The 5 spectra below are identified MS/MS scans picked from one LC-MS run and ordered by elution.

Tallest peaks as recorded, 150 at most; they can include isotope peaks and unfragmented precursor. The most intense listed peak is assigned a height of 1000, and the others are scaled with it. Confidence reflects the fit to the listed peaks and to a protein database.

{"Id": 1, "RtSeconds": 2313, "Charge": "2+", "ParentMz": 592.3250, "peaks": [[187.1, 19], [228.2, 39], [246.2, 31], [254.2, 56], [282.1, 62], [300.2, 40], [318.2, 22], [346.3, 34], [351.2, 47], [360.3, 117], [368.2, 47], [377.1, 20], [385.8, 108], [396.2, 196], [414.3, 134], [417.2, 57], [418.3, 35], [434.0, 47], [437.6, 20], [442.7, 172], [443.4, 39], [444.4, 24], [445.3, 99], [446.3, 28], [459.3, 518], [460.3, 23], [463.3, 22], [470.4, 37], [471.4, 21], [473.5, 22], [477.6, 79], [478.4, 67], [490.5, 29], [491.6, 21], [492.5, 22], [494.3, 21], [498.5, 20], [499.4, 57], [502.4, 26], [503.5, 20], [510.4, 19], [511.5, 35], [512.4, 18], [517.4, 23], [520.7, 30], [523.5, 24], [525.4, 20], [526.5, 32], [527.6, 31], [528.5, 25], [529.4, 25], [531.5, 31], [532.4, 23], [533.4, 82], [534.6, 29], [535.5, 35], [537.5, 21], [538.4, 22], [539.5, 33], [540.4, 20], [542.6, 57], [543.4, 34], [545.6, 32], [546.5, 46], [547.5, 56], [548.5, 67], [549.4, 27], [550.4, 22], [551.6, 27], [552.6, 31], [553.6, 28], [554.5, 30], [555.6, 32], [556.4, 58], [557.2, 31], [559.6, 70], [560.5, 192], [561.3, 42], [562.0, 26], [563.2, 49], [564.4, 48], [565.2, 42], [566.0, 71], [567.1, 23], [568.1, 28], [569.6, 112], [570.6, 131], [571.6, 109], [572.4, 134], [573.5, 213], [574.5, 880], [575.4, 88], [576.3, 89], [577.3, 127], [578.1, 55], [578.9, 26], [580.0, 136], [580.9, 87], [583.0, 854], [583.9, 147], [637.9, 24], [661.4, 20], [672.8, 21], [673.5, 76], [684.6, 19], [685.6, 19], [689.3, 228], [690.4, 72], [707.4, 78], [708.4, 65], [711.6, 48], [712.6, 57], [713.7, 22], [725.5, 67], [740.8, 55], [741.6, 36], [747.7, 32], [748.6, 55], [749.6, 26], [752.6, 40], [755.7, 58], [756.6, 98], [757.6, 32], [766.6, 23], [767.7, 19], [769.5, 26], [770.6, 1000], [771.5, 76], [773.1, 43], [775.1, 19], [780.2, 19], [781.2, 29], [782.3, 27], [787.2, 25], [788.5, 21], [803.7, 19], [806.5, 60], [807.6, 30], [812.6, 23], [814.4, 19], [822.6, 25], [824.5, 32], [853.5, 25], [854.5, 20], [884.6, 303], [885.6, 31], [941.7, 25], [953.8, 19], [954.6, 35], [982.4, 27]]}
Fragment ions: 770.6 -> y7, 583.0 -> precursor-18(2+), 459.3 -> y4, 884.6 -> y8, 396.2 -> b4-18, 442.7 -> y8(2+), 414.3 -> b4, 572.4 -> y5, 360.3 -> y3, 385.8 -> y7(2+), 707.4 -> b7-18, 771.5 -> y7 13C, 673.5 -> y6, 725.5 -> b7, 806.5 -> b8-18, 300.2 -> b3, 228.2 -> y2-18, 824.5 -> b8, 885.6 -> y8 13C, 246.2 -> y2, 807.6 -> b8-18 13C, 460.3 -> y4 13C, 494.3 -> b5-17, 187.1 -> b2
Sequence: EGINPTIVNAR
How sure: 99%

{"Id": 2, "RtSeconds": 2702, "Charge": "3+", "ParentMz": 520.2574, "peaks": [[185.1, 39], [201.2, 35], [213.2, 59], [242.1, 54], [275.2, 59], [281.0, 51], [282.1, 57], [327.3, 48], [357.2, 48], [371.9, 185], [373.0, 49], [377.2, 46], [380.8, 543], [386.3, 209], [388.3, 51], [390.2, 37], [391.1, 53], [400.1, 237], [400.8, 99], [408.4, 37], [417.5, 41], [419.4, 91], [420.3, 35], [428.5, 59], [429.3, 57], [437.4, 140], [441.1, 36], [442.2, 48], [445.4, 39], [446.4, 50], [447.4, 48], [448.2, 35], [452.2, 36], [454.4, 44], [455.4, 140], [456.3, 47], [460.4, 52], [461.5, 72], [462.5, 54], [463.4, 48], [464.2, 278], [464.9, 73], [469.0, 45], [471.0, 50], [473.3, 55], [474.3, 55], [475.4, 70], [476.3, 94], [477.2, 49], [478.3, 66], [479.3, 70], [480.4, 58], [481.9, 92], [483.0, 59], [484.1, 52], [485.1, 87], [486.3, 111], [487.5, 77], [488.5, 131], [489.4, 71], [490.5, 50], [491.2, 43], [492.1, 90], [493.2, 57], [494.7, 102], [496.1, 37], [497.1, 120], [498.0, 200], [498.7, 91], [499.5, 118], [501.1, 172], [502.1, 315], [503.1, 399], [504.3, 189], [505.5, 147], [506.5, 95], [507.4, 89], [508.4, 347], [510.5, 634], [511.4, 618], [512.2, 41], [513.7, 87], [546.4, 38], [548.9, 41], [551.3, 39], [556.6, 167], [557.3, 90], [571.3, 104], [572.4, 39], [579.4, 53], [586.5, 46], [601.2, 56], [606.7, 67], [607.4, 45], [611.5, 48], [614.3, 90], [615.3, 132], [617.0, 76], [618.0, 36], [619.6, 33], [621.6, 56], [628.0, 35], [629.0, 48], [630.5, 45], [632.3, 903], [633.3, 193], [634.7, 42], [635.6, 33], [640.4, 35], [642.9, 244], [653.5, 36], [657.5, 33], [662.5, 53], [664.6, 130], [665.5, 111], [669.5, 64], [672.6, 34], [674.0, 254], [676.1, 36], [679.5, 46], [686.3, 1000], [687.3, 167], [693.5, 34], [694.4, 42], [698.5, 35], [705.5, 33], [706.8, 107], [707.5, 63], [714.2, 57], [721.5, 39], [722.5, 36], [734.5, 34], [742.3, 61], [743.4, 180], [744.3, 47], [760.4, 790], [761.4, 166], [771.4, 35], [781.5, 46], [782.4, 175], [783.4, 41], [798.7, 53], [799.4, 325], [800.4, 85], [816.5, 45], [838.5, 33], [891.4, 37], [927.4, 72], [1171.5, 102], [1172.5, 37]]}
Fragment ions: 686.3 -> b6, 632.3 -> y5, 760.4 -> y6, 380.8 -> y6(2+), 503.1 -> y4, 799.4 -> b7, 464.2 -> b8(2+), 674.0 -> y11(2+), 642.9 -> b11(2+), 400.1 -> b7(2+), 633.3 -> y5 13C, 743.4 -> y6-17, 782.4 -> b7-17, 687.3 -> b6 13C, 761.4 -> y6 13C, 455.4 -> b8-18(2+), 437.4 -> y7(2+), 615.3 -> y5-17, 706.8 -> b12(2+), 571.3 -> b5, 494.7 -> y8(2+), 1171.5 -> b10, 614.3 -> y5-18, 800.4 -> b7 13C, 927.4 -> b8, 213.2 -> b2, 275.2 -> y2, 388.3 -> y3, 442.2 -> b4, 744.3 -> y6-17 13C, 783.4 -> b7-17 13C, 572.4 -> b5 13C, 1172.5 -> b10 13C
Sequence: VLNDEDIQEDIQK
How sure: 99%

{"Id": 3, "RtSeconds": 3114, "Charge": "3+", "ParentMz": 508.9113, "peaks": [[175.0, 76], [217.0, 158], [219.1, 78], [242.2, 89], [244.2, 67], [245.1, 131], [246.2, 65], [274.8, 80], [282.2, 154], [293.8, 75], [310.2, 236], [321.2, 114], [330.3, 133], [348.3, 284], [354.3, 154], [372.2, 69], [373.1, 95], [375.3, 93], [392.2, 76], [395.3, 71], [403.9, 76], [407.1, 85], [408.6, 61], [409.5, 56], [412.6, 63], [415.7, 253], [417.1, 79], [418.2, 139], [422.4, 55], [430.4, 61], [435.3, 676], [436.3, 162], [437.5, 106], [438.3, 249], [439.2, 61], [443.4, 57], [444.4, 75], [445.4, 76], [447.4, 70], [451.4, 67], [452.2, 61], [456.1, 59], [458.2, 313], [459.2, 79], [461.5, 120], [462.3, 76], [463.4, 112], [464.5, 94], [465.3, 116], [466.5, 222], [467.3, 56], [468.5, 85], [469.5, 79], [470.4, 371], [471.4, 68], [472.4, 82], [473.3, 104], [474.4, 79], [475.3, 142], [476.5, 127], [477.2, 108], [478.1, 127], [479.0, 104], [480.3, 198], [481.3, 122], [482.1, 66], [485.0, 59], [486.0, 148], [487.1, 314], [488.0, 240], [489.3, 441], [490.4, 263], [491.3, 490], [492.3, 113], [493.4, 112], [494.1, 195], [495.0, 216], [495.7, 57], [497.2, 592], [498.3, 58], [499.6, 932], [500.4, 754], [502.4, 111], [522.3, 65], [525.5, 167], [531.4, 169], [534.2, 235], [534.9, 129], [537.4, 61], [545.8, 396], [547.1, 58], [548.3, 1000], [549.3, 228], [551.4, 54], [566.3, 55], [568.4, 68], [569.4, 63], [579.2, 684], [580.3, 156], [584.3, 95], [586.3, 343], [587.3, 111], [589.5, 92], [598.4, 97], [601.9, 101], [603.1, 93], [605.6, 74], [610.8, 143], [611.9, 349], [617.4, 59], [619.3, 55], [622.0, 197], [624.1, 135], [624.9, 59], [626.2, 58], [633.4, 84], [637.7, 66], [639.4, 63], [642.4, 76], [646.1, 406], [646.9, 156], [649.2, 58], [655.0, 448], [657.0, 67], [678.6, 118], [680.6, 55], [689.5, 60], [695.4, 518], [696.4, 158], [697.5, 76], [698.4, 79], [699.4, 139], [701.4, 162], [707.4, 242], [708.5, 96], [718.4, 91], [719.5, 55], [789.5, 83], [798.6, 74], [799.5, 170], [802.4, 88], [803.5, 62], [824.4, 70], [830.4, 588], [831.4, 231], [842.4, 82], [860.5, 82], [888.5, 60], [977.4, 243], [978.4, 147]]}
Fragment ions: 548.3 -> y5, 435.3 -> y4, 830.4 -> b8, 695.4 -> y6, 655.0 -> y12(2+), 489.3 -> b9(2+), 545.8 -> b10(2+), 470.4 -> y8(2+), 586.3 -> b6, 458.2 -> b4, 415.7 -> b8(2+), 977.4 -> b9, 534.2 -> y10(2+), 831.4 -> b8 13C, 549.3 -> y5 13C, 701.4 -> b7, 436.3 -> y4 13C, 696.4 -> y6 13C, 978.4 -> b9 13C, 418.2 -> y4-17, 330.3 -> b3, 321.2 -> y3, 587.3 -> b6 13C, 598.4 -> y11(2+), 459.2 -> b4 13C, 824.4 -> y7
Sequence: SELQGADEFLNSSK
How sure: 99%

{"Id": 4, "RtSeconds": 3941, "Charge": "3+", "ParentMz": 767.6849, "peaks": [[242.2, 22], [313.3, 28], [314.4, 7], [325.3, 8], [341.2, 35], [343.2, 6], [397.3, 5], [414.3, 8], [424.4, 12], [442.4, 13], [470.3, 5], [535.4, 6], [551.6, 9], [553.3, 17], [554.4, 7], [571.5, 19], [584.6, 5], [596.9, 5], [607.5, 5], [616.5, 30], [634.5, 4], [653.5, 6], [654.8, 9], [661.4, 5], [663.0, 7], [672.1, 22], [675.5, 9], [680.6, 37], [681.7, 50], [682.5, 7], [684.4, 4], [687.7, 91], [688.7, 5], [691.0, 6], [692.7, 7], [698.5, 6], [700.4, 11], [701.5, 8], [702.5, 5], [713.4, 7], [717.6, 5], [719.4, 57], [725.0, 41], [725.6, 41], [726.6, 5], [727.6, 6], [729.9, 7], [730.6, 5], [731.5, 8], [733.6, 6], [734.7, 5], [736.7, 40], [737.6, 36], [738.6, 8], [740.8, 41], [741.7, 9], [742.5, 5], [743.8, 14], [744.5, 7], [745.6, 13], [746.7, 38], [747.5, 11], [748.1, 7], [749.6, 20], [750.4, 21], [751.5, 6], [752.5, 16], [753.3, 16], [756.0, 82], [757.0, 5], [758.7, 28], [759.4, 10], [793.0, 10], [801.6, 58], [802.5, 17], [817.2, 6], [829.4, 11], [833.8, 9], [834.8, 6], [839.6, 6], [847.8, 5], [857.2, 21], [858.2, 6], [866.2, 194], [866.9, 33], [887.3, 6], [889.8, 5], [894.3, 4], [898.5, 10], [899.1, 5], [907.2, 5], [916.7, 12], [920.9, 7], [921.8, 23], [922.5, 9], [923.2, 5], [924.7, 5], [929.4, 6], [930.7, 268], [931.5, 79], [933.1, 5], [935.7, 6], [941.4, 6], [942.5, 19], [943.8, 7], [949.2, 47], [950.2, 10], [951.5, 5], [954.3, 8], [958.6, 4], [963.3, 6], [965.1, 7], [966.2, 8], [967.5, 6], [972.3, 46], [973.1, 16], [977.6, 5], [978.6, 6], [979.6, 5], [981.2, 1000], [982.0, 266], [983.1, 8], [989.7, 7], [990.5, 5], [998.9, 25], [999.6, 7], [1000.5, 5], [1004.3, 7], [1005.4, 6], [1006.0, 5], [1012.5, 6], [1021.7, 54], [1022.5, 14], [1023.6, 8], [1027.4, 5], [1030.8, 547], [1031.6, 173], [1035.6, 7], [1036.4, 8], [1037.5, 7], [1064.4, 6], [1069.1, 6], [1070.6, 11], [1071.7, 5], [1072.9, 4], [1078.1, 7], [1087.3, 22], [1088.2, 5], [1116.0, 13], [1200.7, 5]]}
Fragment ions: 981.2 -> y15(2+), 1030.8 -> y16(2+), 930.7 -> y14(2+), 866.2 -> y13(2+), 687.7 -> y16(3+), 801.6 -> y12(2+), 736.7 -> y11(2+), 680.6 -> y10(2+), 341.2 -> b4, 616.5 -> y9(2+), 313.3 -> a4, 242.2 -> b3, 1087.3 -> y17(2+)
Sequence: AGIVTEEELQEYM(ox)DHFVM(ox)K
How sure: 98%

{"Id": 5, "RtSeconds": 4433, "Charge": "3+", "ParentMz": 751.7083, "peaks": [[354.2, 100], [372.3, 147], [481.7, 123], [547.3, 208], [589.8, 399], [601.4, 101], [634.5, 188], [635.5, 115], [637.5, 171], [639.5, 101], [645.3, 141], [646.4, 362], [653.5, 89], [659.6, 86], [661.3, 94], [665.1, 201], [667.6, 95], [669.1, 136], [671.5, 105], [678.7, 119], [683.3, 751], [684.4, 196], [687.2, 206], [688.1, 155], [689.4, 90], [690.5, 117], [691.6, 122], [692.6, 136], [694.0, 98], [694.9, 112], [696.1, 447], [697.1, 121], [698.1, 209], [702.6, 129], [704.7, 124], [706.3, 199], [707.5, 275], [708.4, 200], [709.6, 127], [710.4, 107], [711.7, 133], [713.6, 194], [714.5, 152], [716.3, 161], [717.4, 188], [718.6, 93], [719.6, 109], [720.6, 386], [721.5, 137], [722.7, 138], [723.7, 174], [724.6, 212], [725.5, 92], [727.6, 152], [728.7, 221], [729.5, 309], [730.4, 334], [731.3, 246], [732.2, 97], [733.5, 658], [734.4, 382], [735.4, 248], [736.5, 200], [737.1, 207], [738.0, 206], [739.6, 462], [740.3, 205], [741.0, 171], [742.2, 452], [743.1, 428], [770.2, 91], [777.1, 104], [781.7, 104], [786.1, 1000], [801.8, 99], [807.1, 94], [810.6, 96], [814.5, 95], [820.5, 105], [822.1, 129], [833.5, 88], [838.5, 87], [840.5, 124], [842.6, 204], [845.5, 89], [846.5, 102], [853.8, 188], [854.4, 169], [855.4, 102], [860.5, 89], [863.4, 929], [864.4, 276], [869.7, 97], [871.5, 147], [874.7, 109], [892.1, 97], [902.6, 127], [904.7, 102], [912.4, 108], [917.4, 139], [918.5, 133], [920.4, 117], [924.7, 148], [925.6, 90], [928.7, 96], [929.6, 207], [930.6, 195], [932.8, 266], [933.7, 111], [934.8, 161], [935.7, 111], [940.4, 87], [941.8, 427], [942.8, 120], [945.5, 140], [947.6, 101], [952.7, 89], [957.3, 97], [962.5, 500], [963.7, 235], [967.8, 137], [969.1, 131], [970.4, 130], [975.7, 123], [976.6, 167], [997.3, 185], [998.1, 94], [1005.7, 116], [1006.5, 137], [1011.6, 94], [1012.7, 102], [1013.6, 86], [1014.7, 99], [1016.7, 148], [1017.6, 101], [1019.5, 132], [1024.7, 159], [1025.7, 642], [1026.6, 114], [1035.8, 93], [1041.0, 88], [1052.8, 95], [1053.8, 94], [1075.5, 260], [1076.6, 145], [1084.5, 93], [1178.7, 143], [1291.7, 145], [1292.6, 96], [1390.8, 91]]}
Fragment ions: 786.1 -> y14(2+), 863.4 -> y8, 683.3 -> b6, 1025.7 -> b18(2+), 962.5 -> y9, 742.2 -> y13(2+), 696.1 -> b12(2+), 941.8 -> y17(2+), 589.8 -> b10(2+), 646.4 -> b11(2+), 864.4 -> y8 13C, 1075.5 -> y10, 963.7 -> y9 13C, 547.3 -> y5, 842.6 -> y15(2+), 684.4 -> b6 13C, 634.5 -> y6, 372.3 -> b3, 1076.6 -> y10 13C, 1291.7 -> b11, 917.4 -> b8, 669.1 -> y12(2+), 902.6 -> b16(2+), 1292.6 -> b11 13C, 810.6 -> b14(2+), 1390.8 -> b12
Sequence: IEEPTLSM(ox)NFLVNDSPFVGK
How sure: 99%

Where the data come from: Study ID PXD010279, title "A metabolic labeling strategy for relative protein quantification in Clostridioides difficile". The biological material was derived from Clostridioides difficile 630. Cytosolic protein from sonicated cells, 14N sample mixed 1:1 with 15N heavy standard, SDS-PAGE with 10 gel slices, in-gel trypsin digestion, iRT peptides; nanoLC C18 80 min gradient, LTQ Orbitrap Velos Pro, top-20 DDA. Conditions of this sample: strain: 630Δerm; material: cells; extract: cytosolic protein fraction; medium: brain heart infusion (BHI) complex medium; time: early stationary phase; internal standard: 15N-labelled cells grown on 15N-CDCM. The proteins had been digested by trypsin. Setup: LTQ Orbitrap Velos, CID. Fragment tolerance: 0.5 m/z.